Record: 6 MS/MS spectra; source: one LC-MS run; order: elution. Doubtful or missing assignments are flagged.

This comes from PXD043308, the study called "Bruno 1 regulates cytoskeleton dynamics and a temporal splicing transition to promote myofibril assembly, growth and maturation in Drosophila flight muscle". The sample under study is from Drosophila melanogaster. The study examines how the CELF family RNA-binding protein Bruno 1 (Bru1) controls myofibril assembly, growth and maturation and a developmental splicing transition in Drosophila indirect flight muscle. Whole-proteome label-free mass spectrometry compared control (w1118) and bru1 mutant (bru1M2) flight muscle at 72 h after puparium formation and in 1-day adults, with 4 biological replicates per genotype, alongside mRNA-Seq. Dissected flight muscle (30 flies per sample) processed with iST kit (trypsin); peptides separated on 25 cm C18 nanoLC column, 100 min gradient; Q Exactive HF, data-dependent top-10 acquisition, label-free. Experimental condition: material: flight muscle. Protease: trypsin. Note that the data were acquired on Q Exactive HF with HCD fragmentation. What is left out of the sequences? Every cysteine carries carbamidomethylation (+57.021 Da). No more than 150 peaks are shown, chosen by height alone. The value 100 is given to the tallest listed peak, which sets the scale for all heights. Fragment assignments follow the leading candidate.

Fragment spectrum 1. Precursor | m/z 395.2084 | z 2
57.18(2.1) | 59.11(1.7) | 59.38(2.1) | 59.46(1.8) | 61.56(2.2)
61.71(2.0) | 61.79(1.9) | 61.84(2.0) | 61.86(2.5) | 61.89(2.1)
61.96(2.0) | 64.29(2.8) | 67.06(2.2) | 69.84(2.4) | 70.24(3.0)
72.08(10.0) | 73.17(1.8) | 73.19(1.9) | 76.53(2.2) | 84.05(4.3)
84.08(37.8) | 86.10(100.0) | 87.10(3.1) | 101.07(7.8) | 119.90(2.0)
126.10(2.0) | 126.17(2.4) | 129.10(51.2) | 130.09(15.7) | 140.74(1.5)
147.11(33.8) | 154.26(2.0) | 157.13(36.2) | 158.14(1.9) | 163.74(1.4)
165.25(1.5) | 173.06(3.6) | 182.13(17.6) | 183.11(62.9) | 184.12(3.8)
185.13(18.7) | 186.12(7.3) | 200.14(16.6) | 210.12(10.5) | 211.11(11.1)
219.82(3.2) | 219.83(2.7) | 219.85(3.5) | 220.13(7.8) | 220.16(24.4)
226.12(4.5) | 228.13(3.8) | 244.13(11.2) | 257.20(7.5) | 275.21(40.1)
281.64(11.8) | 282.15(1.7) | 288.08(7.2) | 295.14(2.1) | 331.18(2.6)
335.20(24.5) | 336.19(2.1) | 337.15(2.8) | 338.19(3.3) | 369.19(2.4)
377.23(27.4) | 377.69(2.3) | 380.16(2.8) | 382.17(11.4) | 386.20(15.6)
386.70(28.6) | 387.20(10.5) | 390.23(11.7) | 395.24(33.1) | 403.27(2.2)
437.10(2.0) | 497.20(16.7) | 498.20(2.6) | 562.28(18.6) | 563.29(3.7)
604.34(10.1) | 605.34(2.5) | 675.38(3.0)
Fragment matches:
147.11: y1 +K
275.21: y2 +K
390.23: y3 +D
562.28: y5 +GD
281.64: y5++
331.18: y6++ +V
228.13: b2 +QV
129.10: y1-H2O
130.09: y1-NH3
257.20: y2-H2O
244.13: y4-H2O++
210.12: b2-H2O
211.11: b2-NH3
382.17: b4-H2O
497.20: b5-H2O
101.07: a1
200.14: a2
386.20: precursor-H2O++
386.70: precursor-NH3++
288.08: int(GDD)
72.08: immonium V
84.05: immonium Q-NH3
84.08: immonium K-NH3
282.15: y5++ M+1
387.20: precursor-NH3++ M+1
563.29: y5 M+1
Sequence: QVGDDKK
Estimated confidence: 80%

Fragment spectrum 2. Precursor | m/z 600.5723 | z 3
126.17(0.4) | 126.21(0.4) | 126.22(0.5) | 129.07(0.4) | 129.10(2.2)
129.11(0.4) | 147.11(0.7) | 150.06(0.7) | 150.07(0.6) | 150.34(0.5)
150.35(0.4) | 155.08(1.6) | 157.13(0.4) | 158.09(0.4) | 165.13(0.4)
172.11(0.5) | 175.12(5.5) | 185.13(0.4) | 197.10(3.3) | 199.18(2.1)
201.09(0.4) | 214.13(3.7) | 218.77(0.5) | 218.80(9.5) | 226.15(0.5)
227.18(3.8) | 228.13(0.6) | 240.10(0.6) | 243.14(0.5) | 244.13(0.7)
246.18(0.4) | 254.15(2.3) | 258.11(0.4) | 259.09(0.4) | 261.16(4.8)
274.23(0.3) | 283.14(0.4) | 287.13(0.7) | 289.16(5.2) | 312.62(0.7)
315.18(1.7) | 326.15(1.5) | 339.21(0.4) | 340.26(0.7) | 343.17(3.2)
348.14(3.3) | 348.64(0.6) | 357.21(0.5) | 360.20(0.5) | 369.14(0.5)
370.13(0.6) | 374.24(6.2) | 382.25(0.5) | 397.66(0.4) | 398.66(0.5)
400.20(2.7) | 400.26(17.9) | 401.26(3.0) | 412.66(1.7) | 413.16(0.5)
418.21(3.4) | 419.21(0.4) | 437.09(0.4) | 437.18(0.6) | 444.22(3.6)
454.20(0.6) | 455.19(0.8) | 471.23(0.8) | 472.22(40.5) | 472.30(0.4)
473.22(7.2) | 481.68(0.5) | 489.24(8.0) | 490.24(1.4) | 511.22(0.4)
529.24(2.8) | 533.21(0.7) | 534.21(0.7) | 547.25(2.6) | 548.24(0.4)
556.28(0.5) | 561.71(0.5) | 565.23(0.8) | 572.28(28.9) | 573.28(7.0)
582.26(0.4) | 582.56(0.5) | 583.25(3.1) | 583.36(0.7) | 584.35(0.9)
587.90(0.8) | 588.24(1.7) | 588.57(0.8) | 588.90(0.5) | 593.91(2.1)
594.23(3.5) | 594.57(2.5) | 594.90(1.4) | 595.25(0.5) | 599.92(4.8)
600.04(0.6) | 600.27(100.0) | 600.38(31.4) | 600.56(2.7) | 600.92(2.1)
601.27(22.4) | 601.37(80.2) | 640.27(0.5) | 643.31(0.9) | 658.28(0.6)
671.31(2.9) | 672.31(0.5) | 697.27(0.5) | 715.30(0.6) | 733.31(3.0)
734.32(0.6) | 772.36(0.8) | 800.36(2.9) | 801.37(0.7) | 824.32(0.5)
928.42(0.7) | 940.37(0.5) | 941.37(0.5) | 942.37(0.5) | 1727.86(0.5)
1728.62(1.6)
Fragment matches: none
Sequence: no peptide assigned

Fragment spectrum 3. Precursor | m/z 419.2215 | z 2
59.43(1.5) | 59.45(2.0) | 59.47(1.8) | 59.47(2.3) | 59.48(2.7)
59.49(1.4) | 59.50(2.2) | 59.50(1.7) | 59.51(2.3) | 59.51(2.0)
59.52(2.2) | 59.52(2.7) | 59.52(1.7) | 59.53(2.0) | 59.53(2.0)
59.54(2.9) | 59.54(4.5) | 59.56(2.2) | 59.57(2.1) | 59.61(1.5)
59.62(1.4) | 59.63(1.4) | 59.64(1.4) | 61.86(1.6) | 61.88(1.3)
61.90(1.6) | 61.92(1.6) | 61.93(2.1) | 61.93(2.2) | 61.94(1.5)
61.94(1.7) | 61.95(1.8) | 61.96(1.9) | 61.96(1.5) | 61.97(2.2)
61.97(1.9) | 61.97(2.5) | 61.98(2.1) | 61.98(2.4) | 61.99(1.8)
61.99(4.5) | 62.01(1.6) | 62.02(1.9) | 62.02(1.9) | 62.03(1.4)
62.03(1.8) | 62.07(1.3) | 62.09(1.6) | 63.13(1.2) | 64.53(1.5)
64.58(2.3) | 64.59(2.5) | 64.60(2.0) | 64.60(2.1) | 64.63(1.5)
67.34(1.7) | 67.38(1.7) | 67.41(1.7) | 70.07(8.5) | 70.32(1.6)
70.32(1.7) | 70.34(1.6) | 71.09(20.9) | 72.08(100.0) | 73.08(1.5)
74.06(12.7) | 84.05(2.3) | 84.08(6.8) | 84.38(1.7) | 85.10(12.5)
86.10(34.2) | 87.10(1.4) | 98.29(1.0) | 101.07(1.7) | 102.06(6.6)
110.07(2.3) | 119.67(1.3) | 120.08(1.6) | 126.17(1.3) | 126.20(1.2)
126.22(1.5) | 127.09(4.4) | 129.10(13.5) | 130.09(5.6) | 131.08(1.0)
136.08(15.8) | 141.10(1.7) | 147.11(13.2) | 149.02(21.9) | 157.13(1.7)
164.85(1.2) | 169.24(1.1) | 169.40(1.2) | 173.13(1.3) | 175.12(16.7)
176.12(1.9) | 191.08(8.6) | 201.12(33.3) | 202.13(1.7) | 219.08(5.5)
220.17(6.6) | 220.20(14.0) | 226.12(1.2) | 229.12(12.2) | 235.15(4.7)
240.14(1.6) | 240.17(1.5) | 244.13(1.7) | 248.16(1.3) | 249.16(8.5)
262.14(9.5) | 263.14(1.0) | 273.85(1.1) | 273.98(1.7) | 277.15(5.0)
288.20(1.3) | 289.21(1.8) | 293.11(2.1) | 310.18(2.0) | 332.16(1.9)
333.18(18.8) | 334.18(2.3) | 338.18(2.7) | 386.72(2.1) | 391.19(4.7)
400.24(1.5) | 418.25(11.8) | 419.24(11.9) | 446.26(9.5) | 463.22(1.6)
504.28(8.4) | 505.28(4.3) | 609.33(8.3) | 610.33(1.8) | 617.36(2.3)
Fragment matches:
147.11: y1 +K
262.14: y2 +D
333.18: y3 +A
446.26: y4 +I
609.33: y5 +Y
229.12: b2 +VE
129.10: y1-H2O
130.09: y1-NH3
244.13: y2-H2O
201.12: a2
249.16: int(YI-CO)
277.15: int(YI)
293.11: int(EY)
463.22: int(YIAD)
72.08: immonium V
84.05: immonium E-H2O
84.08: immonium K-NH3
86.10: immonium L/I
102.06: immonium E
136.08: immonium Y
73.08: immonium V M+1
87.10: immonium L/I M+1
202.13: a2 M+1
263.14: y2 M+1
334.18: y3 M+1
610.33: y5 M+1
Sequence: VEYIADK
Estimated confidence: 75%

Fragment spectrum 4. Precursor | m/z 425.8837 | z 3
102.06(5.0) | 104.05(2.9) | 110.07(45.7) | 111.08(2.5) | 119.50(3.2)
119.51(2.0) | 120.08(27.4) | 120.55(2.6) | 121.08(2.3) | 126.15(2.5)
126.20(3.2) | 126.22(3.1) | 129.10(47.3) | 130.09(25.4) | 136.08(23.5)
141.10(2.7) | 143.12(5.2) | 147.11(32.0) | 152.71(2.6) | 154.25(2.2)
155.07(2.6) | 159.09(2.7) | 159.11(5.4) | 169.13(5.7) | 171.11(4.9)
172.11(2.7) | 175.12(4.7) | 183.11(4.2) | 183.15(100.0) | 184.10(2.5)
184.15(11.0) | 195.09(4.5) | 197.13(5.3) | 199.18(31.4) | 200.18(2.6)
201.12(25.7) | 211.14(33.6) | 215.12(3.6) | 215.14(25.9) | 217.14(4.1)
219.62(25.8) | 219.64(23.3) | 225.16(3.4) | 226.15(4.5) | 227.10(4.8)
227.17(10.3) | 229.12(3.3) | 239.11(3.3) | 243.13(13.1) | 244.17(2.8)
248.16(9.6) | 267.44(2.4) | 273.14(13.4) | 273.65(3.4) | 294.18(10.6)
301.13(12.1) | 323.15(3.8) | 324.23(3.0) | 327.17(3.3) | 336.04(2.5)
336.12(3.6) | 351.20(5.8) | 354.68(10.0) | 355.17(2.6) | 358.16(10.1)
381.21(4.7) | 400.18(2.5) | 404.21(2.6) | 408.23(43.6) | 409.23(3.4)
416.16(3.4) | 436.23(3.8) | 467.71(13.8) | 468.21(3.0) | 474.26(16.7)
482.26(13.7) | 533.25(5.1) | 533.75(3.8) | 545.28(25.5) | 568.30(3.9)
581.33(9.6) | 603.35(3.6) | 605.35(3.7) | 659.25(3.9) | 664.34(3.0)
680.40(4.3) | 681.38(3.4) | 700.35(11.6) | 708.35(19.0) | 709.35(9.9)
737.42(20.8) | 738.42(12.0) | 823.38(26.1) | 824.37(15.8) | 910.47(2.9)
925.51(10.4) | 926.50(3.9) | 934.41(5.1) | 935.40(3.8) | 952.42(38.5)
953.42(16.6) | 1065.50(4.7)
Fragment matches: none
Sequence: no confident match

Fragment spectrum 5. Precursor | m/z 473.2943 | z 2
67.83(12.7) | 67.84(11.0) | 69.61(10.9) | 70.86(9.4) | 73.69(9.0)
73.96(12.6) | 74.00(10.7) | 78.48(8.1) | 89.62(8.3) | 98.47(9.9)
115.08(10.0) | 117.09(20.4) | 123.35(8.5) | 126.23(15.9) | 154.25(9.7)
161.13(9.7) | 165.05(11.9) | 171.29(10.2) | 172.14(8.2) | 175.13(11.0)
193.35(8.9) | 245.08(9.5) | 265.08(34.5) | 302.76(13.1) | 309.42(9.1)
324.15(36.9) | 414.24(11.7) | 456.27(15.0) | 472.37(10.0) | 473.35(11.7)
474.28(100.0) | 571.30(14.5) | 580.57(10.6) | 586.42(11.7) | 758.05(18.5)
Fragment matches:
586.42: y5
Sequence: MEVKVVLK
Estimated confidence: 35%

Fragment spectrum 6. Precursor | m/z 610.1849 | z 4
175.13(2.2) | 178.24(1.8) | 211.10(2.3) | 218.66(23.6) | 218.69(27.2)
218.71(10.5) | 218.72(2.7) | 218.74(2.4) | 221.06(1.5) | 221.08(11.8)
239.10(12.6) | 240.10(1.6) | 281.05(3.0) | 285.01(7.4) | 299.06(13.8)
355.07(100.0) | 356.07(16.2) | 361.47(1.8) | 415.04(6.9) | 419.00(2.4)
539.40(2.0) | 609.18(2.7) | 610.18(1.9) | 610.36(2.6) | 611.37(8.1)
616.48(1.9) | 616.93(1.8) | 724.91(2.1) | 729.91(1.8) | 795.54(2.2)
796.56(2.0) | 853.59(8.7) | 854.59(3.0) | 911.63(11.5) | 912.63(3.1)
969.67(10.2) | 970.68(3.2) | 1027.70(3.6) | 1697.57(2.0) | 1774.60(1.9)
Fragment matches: none
Sequence: unknown